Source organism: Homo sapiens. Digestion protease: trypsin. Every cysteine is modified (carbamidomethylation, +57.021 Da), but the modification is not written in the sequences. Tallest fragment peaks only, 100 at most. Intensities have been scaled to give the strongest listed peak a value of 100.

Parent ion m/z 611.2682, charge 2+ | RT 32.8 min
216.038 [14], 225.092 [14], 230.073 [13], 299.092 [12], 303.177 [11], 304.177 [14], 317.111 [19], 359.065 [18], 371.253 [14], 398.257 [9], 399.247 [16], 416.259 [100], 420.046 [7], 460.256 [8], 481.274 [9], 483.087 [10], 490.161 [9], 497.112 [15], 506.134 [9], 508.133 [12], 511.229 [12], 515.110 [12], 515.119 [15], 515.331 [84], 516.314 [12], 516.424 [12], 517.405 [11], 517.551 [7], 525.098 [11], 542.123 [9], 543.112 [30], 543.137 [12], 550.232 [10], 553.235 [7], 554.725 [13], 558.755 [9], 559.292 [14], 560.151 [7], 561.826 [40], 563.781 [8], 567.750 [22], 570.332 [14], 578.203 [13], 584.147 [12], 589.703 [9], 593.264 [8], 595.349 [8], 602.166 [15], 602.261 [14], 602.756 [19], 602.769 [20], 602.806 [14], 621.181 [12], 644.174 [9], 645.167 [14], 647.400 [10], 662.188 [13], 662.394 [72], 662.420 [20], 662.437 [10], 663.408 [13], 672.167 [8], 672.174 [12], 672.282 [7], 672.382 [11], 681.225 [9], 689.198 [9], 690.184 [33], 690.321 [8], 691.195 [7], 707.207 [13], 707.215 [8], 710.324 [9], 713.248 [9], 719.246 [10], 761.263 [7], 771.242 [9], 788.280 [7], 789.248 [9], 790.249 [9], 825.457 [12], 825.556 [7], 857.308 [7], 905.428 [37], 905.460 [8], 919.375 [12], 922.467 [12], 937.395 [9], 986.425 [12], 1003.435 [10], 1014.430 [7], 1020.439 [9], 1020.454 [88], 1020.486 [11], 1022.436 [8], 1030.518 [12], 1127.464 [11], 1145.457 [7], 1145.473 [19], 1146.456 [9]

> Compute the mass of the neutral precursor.
1220.522 Da, i.e. (m/z − 1.00728) × 2.

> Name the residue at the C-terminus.
Arginine, written R.

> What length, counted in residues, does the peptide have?
Its length is 9 residues.

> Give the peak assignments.
  303.177 y2+
  317.111 b3+
  359.065 internal DY(ph)
  416.259 y3+
  506.134 internal DY(ph)F
  515.331 y4+
  542.123 b4-H2O+
  543.112 b4-NH3+
  558.755 y8-H2O++
  567.750 y8++
  602.261 precursor-H2O++
  602.756 precursor-NH3++
  662.394 y5+
  689.198 b5-H2O+
  690.184 b5-NH3+
  707.207 b5+
  789.248 b6-NH3+
  905.428 y6+
  1003.435 y7-NH3+
  1020.454 y7+

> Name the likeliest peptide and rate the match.
SNDY(ph)FVLQR, confident

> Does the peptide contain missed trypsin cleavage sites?
The peptide contains none.

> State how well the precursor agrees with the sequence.
Computed m/z 611.2686, giving -0.7 ppm error.

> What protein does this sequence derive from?
TBC1 domain family member 8B (TBC1D8B, Q0IIM8), residues 22 to 30.